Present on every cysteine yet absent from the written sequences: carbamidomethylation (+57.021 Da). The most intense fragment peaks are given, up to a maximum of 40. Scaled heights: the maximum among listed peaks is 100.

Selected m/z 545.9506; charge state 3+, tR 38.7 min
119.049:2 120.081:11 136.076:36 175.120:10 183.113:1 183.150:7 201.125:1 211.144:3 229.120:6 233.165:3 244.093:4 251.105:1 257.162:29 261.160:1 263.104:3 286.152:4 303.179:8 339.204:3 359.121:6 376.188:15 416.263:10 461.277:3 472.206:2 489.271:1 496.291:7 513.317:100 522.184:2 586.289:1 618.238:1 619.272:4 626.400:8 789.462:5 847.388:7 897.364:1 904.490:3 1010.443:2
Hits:
  IDFINEDYLPIQR: 99%
Modifications: none | Calculated mass: 1634.8304 Da | Error: -0.3 ppm | Matched intensity: 97% | Precursor neutral mass: 1634.830 Da
What each peak is:
* 120.081 = imm(F)
* 136.076 = imm(Y)
* 175.120 = y1
* 183.150 = int LP-CO
* 201.125 = a2
* 211.144 = int LP
* 229.120 = b2
* 233.165 = int FI-CO
* 244.093 = int NE
* 257.162 = y4++
* 261.160 = int FI
* 263.104 = int DF
* 286.152 = y2-NH3
* 303.179 = y2
* 339.204 = int PIQ
* 359.121 = int NED
* 376.188 = b3
* 416.263 = y3
* 461.277 = a4
* 472.206 = int INED
* 489.271 = b4
* 496.291 = y4-NH3
* 513.317 = y4
* 522.184 = int NEDY
* 586.289 = b5-NH3
* 626.400 = y5
* 789.462 = y6
* 847.388 = b7
* 904.490 = y7
* 1010.443 = b8

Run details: The biological source of the sample is Toxoplasma gondii RH. Conditions of this sample: strain: RH Δku80 TATi; material: tachyzoites; treatment: biotin; dose: 150 µM; time: 24 h; medium: ED1 medium in human foreskin fibroblasts; extract: streptavidin pulldown. Protein digestion was performed with trypsin. Measured on Q Exactive.